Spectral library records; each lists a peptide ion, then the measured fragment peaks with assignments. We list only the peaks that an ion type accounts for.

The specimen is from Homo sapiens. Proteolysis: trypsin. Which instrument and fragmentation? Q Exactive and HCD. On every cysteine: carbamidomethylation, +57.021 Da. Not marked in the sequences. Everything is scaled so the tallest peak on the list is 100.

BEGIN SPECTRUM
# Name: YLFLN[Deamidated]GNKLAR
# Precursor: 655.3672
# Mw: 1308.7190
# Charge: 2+
# m/z  int  ion
120.081  31  imm F
136.076  47  imm Y
175.119  10  y1
233.165  19  internal LF-28
246.156  4  y2
249.160  65  a2
261.160  10  internal LF
277.154  56  b2
329.703  3  y6^2
359.240  4  y3
376.186  2  internal FLN[Deamidated]
387.217  15  y7^2
424.223  16  b3
443.758  14  y8^2
487.335  2  y4
517.292  19  y9^2
573.834  6  y10^2
601.375  2  y5
641.369  2  y6-17
658.399  33  y6
756.400  8  y7-17
773.425  100  y7
869.484  3  y8-17
886.509  53  y8
1033.578  57  y9
1146.663  4  y10
END SPECTRUM
Assignment confidence: high, 99%